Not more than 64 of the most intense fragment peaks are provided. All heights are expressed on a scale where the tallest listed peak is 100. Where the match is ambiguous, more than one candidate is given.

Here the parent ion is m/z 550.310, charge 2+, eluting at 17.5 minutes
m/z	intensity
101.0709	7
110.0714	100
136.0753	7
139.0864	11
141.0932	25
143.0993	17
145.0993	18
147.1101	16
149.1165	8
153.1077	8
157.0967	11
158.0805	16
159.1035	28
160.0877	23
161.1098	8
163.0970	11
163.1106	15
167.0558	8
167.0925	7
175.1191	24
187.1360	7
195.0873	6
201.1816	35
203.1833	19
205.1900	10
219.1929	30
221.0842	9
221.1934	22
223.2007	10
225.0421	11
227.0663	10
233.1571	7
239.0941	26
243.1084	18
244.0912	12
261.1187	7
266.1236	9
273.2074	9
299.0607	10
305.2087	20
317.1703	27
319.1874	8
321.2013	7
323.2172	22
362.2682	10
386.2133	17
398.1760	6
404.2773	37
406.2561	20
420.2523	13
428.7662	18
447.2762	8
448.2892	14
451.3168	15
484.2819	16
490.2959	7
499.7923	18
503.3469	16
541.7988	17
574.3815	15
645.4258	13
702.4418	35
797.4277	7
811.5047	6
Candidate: [+304.2054]-VVAAGHQN
P(correct): 0.99
Next best: nothing close
Elemental formula: C40[13C]7H78N15[15N]O14 | Explained intensity: 33% | Bond coverage: 7 of 7 | Protein: Trans-1,2-dihydrobenzene-1,2-diol dehydrogenase (C7M84_009693, A0A423T623) | Protein's organism: Penaeus vannamei | Neutral mass: 1098.605 Da | Peptide ends: one end was not made by the enzyme | Residues whose order the peaks leave open: none
Ions assigned: Imm-Q at 101.0709, Imm-H at 110.0714, y2-H2O at 243.1084, y2-NH3 at 244.0912, y2 at 261.1187, internal AGH at 266.1236, intact tag at 305.2087, y3 at 398.1760, b1 at 404.2773, b6 2+ at 420.2523, b7 2+ at 484.2819, b2 at 503.3469, precursor-NH3 2+ at 541.7988, b3 at 574.3815, b4 at 645.4258, b5 at 702.4418

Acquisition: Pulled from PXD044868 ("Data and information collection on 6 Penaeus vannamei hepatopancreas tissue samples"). Organism of origin: Penaeus vannamei. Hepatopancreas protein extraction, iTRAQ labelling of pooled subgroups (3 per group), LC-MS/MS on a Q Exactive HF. Recorded for this sample: material: hepatopancreas; treatment: white spot syndrome virus infection; time: 12 h post infection. Digestion: trypsin. Which instrument? Q Exactive HF.